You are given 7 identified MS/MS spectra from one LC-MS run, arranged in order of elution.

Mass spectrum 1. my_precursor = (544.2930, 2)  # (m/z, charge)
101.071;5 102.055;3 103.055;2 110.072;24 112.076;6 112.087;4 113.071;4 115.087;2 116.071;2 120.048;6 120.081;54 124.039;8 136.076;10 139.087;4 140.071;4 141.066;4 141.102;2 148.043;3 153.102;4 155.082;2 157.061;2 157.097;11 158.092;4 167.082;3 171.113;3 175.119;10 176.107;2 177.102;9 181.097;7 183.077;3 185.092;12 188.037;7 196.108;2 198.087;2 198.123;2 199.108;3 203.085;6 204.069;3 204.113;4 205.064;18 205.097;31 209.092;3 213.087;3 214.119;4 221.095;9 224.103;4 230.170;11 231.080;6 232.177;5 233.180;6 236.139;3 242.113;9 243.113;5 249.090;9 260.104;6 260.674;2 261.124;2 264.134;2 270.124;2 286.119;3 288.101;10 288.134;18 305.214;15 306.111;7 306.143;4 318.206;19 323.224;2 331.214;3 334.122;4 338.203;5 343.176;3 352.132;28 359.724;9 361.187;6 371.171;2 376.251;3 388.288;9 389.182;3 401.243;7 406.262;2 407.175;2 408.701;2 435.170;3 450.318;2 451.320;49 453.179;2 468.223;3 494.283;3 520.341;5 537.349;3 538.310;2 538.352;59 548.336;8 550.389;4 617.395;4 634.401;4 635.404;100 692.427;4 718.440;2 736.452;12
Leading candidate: FGM[+15.9949]TPSK[+304.2071]
Certainty: secure
Formula: C42[13C]7H79N9[15N]2O14S
Source protein: Transitional endoplasmic reticulum ATPase (VCP, P55072)
Protein's organism: Homo sapiens
Peak annotations:
120.081,imm F
157.097,internal PS-CO
167.082,internal PS-H2O
171.113,internal TP-CO
177.102,a2
181.097,internal TP-H2O
185.092,internal PS
199.108,internal TP
205.064,internal GM[+15.9949]
205.097,b2
221.095,internal M[+15.9949]T-CO
231.080,internal M[+15.9949]T-H2O
249.090,internal M[+15.9949]T
288.101,internal GM[+15.9949]T-H2O
288.134,b3-CH4SO
305.214,cleaved tag
306.111,internal GM[+15.9949]T
334.122,b3-H2O
352.132,b3
359.724,y4-H2O(2+)
389.182,b4-CH4SO
435.170,b4-H2O
451.320,y1
453.179,b4
520.341,y2-H2O
538.352,y2
617.395,y3-H2O
635.404,y3
718.440,y4-H2O
736.452,y4

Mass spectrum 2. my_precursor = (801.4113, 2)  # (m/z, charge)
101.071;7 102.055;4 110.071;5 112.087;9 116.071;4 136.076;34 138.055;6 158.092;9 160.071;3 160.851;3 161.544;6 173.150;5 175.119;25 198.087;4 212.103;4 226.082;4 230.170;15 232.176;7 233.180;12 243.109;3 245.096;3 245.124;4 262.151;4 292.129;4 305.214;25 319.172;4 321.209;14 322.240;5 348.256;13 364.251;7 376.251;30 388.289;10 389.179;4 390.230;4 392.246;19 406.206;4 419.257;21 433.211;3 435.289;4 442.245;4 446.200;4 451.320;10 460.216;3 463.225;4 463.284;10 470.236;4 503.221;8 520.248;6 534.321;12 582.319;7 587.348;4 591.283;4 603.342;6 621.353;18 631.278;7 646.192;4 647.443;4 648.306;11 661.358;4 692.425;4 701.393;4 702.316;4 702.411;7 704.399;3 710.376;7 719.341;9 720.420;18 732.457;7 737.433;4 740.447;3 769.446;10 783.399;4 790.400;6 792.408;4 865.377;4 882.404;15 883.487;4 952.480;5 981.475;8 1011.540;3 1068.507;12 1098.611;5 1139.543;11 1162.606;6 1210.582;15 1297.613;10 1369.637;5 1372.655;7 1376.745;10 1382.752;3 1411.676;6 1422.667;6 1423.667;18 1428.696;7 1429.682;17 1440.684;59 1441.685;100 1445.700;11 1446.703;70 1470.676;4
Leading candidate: [+304.2071]-SAASVYAGAGGSGSR
Certainty: secure
Formula: C60[13C]7H109N19[15N]2O24
Source protein: Keratin, type I cytoskeletal 18 (KRT18, P05783)
Protein's organism: Homo sapiens
Peak annotations:
112.087,imm R-NH3
136.076,imm Y
158.092,y1-NH3
175.119,y1
243.109,internal GAGG
245.124,y2-NH3
262.151,y2
292.129,internal YAG
305.214,cleaved tag
319.172,y3
364.251,a1
389.179,y4-NH3
392.246,b1
406.206,y4
435.289,a2
446.200,y5-NH3
463.225,y5
463.284,b2
503.221,y6-NH3
520.248,y6
534.321,b3
591.283,y7
603.342,b4-H2O
621.353,b4
631.278,y8-NH3
648.306,y8
692.425,a5
702.316,y9-NH3
702.411,b5-H2O
719.341,y9
720.420,b5
792.408,prec-H2O(2+)
865.377,y10-NH3
882.404,y10
883.487,b6
981.475,y11
1011.540,b8
1068.507,y12
1139.543,y13
1210.582,y14

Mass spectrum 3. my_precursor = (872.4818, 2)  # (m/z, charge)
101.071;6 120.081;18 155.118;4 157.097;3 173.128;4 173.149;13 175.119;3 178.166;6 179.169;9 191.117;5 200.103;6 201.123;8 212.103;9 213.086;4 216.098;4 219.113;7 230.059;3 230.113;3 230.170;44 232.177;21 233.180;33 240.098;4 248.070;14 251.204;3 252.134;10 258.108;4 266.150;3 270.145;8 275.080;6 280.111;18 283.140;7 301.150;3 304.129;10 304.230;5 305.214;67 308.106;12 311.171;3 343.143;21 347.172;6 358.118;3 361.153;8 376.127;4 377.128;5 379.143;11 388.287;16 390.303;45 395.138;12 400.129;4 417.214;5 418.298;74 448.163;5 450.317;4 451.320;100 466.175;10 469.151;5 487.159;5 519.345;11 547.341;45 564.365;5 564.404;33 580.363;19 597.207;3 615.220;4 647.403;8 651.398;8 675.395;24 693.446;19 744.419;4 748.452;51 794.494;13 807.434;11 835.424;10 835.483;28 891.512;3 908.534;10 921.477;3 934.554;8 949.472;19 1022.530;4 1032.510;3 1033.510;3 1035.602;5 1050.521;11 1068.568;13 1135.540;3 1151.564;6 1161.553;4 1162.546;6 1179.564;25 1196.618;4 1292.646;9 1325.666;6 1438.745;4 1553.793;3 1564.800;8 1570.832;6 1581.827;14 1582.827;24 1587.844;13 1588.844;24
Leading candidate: [+304.2071]-LEQC[+57.0215]NTELK[+304.2071] selected as M+1
Certainty: secure
Formula: C62[13C]14H129N15[15N]4O24S
Source protein: Structural maintenance of chromosomes protein 3 (SMC3, Q9UQE7)
Protein's organism: Homo sapiens
Peak annotations:
101.071,imm Q
305.214,cleaved tag
358.118,internal C[+57.0215]NT-H2O
376.127,internal C[+57.0215]NT
390.303,a1
418.298,b1
451.320,y1
519.345,a2
547.341,b2
564.404,y2
647.403,a3
675.395,b3
693.446,y3
794.494,y4
807.434,a4
835.424,b4
891.512,y5-NH3
908.534,y5
921.477,a5
949.472,b5
1022.530,a6
1032.510,b6-H2O
1033.510,b6-H2O+i
1050.521,b6
1068.568,y6
1151.564,a7
1161.553,b7-H2O
1162.546,b7-NH3
1179.564,b7
1196.618,y7
1292.646,b8
1325.666,y8

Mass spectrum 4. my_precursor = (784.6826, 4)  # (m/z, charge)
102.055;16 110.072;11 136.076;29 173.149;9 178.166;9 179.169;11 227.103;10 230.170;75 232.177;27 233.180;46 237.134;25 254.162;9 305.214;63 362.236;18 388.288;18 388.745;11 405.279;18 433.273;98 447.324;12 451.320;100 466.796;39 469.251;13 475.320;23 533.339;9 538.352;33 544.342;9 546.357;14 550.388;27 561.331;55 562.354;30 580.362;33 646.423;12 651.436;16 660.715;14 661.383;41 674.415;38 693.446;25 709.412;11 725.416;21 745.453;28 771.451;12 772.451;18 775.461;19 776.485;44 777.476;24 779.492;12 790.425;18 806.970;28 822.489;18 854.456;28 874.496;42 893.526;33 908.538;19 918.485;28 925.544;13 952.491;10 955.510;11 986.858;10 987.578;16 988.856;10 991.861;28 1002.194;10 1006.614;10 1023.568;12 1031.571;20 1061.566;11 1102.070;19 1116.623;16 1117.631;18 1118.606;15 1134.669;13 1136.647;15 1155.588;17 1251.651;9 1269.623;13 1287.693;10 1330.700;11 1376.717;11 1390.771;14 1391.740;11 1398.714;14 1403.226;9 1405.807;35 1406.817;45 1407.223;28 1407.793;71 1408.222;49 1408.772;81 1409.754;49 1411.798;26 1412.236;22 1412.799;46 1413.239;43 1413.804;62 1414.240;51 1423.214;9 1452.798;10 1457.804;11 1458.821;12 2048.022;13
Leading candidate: [+304.2071]-GLSYETAENPRPVGQLADRPEVK[+304.2071] selected as M+1
Certainty: secure
Formula: C125[13C]14H226N34[15N]4O43
Source protein: Reticulon-1 (RTN1, Q16799)
Protein's organism: Homo sapiens
Peak annotations:
102.055,imm E
136.076,imm Y
305.214,cleaved tag
362.236,b1
388.745,y4(2+)
447.324,a2
451.320,y1
466.796,y5(2+)
475.320,b2
544.342,b3-H2O
550.388,y2
562.354,b3
660.715,y15(3+)
725.416,b4
776.485,y4
806.970,y12(2+)
854.456,b5
952.491,b15(2+)
955.510,b6
1102.070,b18(2+)
1155.588,b8
1269.623,b9
1330.700,y21(2+)

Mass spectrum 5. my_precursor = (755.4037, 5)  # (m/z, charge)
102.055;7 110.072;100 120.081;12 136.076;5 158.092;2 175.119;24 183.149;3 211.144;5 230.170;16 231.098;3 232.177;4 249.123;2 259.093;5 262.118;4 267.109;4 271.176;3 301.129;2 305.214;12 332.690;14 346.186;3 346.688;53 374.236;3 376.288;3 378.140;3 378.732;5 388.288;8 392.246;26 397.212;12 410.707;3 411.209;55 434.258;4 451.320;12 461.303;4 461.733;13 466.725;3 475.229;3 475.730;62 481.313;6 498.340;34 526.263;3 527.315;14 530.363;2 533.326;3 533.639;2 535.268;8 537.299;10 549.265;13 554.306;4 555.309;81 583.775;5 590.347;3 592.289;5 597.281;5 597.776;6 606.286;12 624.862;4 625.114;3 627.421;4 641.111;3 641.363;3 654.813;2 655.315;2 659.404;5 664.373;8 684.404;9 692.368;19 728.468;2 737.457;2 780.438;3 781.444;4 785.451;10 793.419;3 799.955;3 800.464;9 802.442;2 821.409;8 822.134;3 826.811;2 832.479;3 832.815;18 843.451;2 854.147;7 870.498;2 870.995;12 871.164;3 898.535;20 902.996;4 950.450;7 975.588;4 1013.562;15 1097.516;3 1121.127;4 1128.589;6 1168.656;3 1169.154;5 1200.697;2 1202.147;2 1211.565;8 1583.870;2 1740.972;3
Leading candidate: [+304.2071]-SYHEEFNPPK[+304.2071]EPM[+15.9949]K[+304.2071]DDITGEPLIR selected as M+2
Certainty: secure
Formula: C150[13C]21H267N35[15N]6O51S
Source protein: Adenylate kinase 2, mitochondrial (AK2, P54819)
Protein's organism: Homo sapiens
Peak annotations:
102.055,imm E
110.072,imm H
120.081,imm F
136.076,imm Y
158.092,y1-NH3
175.119,y1
183.149,internal PL-CO
211.144,internal PL
231.098,internal EE-CO
259.093,internal EE
262.118,internal FN
267.109,internal HE
271.176,y2-NH3
301.129,internal YH
305.214,cleaved tag
346.688,b3(2+)
392.246,b1
411.209,b4(2+)
466.725,b5-H2O(2+)
475.730,b5(2+)
481.313,y4-NH3
498.340,y4
527.315,a2
530.363,internal PK[+304.2071]
537.299,b2-H2O
549.265,b6(2+)
555.309,b2
597.281,b7-H2O(2+)
597.776,b7-NH3(2+)
606.286,b7(2+)
654.813,b8(2+)
655.315,b8(2+)+i
659.404,internal PK[+304.2071]E
664.373,a3
684.404,y6
692.368,b3
785.451,y7
793.419,a4
821.409,b4
854.147,y17(3+)
870.995,y13-CH4SO(2+)
898.535,y8
902.996,y13(2+)
950.450,b5
1013.562,y9
1097.516,b6
1128.589,y10
1211.565,b7
1740.972,y13-CH4SO

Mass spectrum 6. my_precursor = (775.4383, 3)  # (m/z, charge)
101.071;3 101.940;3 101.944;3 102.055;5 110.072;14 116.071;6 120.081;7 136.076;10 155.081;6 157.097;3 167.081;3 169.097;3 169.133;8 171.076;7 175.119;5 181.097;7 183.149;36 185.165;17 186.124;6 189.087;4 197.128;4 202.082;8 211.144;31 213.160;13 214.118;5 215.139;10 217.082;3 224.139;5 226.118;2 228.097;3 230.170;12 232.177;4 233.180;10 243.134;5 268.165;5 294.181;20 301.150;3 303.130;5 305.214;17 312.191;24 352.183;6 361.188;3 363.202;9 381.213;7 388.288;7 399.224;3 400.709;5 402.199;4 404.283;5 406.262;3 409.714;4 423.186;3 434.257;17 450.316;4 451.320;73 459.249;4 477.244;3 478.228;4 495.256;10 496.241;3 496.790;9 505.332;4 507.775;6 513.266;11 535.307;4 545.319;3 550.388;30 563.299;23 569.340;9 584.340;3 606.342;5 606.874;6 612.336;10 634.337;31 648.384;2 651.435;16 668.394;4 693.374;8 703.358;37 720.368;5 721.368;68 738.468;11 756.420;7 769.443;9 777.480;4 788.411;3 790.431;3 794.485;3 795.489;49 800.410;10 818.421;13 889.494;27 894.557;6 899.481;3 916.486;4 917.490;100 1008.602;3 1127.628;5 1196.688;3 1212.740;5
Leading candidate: [+304.2071]-EEASPVPLTSNVGSTVK[+304.2071] selected as M+1
Certainty: secure
Formula: C89[13C]14H173N21[15N]4O34
Source protein: Synergin gamma (SYNRG, Q9UMZ2)
Protein's organism: Homo sapiens
Peak annotations:
102.055,imm E
157.097,internal VG
169.133,internal PV-CO
171.076,internal TS-H2O
183.149,internal PL-CO
186.124,internal NV-CO
189.087,internal TS
197.128,internal PV
202.082,internal SN
211.144,internal PL
214.118,internal NV
215.139,internal LT
294.181,internal PVP
301.150,internal SNV
303.130,internal TSN
305.214,cleaved tag
312.191,internal PLT
381.213,internal SPVP
399.224,internal PLTS
402.199,internal TSNV
406.262,a1
434.257,b1
451.320,y1
513.266,internal PLTSN
535.307,a2
550.388,y2
563.299,b2
606.342,a3
612.336,internal PLTSNV
634.337,b3
651.435,y3
693.374,a4
703.358,b4-H2O
721.368,b4
738.468,y4
777.480,y5-H2O
790.431,a5
795.489,y5
800.410,b5-H2O
818.421,b5
889.494,a6
894.557,y6
899.481,b6-H2O
917.490,b6
1008.602,y7
1127.628,b8
1196.688,y9

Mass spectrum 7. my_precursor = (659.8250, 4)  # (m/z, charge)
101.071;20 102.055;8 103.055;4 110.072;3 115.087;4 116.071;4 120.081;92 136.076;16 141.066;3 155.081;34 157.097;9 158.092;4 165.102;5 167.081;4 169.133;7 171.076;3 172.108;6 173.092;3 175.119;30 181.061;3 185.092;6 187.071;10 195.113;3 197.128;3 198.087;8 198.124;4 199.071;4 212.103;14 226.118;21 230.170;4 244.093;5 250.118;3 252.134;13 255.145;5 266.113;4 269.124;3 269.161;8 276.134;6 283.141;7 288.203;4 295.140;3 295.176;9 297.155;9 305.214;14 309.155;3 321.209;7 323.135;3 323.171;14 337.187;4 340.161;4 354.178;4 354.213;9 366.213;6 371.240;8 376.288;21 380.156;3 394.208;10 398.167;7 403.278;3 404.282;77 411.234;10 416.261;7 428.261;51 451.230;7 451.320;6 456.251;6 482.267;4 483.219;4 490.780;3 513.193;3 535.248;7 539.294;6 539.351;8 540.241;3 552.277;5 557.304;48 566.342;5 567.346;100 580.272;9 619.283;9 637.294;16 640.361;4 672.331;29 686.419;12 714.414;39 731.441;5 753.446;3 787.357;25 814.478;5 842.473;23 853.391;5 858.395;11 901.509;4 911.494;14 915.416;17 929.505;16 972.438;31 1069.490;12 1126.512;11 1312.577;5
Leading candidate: [+304.2071]-VYFQSPPGAAGEGPGGADDEGPVR selected as M+2
Certainty: secure
Formula: C109[13C]7H173N29[15N]2O39
Source protein: Protein phosphatase 1 regulatory subunit 14B (PPP1R14B, Q96C90)
Protein's organism: Homo sapiens
Peak annotations:
101.071,imm Q
102.055,imm E
120.081,imm F
136.076,imm Y
155.081,internal PG
157.097,internal SP-CO
158.092,y1-NH3
167.081,internal SP-H2O
169.133,internal PV-CO
175.119,y1
185.092,internal SP
187.071,internal GE
195.113,internal PP
197.128,internal PV
212.103,internal GPG
226.118,internal PGA
244.093,internal GEG
252.134,internal PPG
269.124,internal GPGG
276.134,internal FQ
283.141,internal PGGA
297.155,internal PGAA
305.214,cleaved tag
323.171,internal PPGA
354.178,internal PGAAG
354.213,y3-NH3
371.240,y3
376.288,a1
394.208,internal PPGAA
398.167,internal PGGAD
404.282,b1
411.234,y4-NH3
428.261,y4
451.230,internal PPGAAG
483.219,internal PGAAGE
513.193,internal PGGADD
535.248,y11(2+)
539.294,y5-H2O
539.351,a2
557.304,y5
567.346,b2
672.331,y6
686.419,a3
714.414,b3
787.357,y7
814.478,a4
842.473,b4
853.391,y19(2+)
858.395,y8
901.509,a5
911.494,b5-H2O
915.416,y9
929.505,b5
972.438,y10
1069.490,y11
1126.512,y12
1312.577,y14

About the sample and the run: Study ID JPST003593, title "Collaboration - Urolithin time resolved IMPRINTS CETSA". The biological source of the sample is Homo sapiens. Time-resolved IMPRINTS-CETSA was used to profile changes in protein thermal stability and abundance in HEK293 cells treated with urolithin. Cells from three biological replicates treated with DMSO or urolithin for 30 min, 2 h, 6 h and 12 h were heated and multiplexed with TMT16 labels, and each multiplex was fractionated before LC-MS. Sample conditions: strain: HEK293; material: cells; fraction: 8. Cleaved with trypsin. Acquired on Q Exactive with HCD.